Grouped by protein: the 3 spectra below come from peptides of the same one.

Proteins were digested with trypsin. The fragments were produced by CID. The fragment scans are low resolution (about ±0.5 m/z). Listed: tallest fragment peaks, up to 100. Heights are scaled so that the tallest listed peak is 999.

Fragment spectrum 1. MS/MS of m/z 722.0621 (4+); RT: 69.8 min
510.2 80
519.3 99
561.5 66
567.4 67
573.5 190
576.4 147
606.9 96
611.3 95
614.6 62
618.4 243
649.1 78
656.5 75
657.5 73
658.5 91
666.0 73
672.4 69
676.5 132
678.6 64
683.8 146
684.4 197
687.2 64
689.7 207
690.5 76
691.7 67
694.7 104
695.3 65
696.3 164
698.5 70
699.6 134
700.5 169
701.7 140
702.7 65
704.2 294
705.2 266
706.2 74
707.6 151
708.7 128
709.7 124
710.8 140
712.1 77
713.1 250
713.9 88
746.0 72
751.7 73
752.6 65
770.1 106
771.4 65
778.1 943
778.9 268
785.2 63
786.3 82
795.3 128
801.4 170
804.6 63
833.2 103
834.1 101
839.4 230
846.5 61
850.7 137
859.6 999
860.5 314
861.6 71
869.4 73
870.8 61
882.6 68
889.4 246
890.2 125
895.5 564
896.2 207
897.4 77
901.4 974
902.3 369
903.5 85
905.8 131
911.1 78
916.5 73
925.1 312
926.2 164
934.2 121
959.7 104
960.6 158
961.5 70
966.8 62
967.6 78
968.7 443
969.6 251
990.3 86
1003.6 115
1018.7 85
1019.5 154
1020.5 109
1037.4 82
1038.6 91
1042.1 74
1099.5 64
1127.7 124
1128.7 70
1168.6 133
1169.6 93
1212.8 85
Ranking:
1) AIGENFGNFSMYTSMNQLDNHDHSR (99%)
Fragment annotation: 778.1 y13(2+), 786.3 b8-NH3, 859.6 y14(2+), 901.4 y23(3+), 925.1 y15(2+), 968.7 y16(2+), 1003.6 b18(2+), 1037.4 b10, 1042.1 y17(2+), 1127.7 y19(2+), 1168.6 b11, 1169.6 b11 iso1

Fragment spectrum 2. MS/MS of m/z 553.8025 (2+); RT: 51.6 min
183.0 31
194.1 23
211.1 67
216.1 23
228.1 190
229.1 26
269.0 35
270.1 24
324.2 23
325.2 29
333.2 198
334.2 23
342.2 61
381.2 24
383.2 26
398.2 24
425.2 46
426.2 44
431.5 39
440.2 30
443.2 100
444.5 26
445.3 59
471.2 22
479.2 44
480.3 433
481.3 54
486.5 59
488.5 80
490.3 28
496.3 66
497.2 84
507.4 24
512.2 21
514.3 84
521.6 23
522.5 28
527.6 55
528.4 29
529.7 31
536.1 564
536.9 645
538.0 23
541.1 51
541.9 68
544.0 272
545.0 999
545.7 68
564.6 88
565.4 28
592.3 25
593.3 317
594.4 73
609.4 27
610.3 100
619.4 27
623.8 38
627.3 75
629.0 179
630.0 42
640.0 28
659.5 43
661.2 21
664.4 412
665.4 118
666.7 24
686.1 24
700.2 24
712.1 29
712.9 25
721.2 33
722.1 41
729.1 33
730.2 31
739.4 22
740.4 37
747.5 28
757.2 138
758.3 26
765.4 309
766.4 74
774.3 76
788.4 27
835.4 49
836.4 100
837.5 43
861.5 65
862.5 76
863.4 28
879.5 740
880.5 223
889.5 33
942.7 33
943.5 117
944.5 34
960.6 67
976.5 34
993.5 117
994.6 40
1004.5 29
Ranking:
1) LNNTALFWK (99%)
Fragment annotation: 211.1 b2-NH3, 228.1 b2, 324.2 b3-H2O, 325.2 b3-NH3, 333.2 y2, 342.2 b3, 425.2 b4-H2O, 443.2 b4, 480.3 y3, 481.3 y3 iso1, 488.5 y8-H2O(2+), 496.3 b5-H2O, 497.2 b5-NH3 or y8(2+), 514.3 b5, 545.0 precursor-H2O(2+), 593.3 y4, 594.4 y4 iso1, 610.3 b6-NH3, 627.3 b6, 664.4 y5, 665.4 y5 iso1, 765.4 y6, 766.4 y6 iso1, 774.3 b7, 861.5 y7-H2O, 879.5 y7, 880.5 y7 iso1, 943.5 b8-NH3, 944.5 b8-NH3 iso1, 960.6 b8, 976.5 y8-NH3, 993.5 y8, 994.6 y8 iso1

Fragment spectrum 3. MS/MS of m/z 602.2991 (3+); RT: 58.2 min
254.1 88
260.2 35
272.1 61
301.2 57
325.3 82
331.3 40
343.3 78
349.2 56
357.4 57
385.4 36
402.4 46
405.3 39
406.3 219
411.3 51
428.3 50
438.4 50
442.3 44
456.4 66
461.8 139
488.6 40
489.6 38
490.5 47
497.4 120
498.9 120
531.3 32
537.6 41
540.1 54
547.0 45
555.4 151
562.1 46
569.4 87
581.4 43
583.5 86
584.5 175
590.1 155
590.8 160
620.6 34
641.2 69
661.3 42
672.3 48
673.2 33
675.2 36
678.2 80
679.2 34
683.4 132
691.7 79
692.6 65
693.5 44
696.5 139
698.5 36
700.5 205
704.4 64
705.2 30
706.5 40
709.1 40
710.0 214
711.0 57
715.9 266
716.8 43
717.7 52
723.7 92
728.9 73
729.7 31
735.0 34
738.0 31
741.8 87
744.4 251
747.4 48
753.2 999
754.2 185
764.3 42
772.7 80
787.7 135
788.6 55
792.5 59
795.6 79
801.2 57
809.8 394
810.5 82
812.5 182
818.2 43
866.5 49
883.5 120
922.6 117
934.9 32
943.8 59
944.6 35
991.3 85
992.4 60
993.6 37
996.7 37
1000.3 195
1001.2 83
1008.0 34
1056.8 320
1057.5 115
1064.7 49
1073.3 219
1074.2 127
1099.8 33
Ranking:
1) DANPNAIILAENYGSSR (99%)
Fragment annotation: 301.2 b3, 331.3 y3-H2O, 406.3 y4, 442.3 y8(2+), 461.8 b9(2+), 497.4 b10(2+), 498.9 y9(2+), 555.4 y10(2+), 569.4 y5, 583.5 b6, 683.4 y6, 696.5 b7, 700.5 b13(2+), 704.4 y13(2+), 753.2 y14(2+), 772.7 b15(2+), 809.8 y15(2+), 812.5 y7, 883.5 y8, 922.6 b9

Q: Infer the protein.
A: Alpha-glucosidase (SAMN02745229_02844, A0A1M5ZZ77, Butyrivibrio fibrisolvens).

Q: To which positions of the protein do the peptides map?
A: DANPNAIILAENYGSSR (413-429), LNNTALFWK (469-477), AIGENFGNFSMYTSMNQLDNHDHSR (482-506).

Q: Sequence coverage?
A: The coverage comes to 51 of 695 residues, or 7%.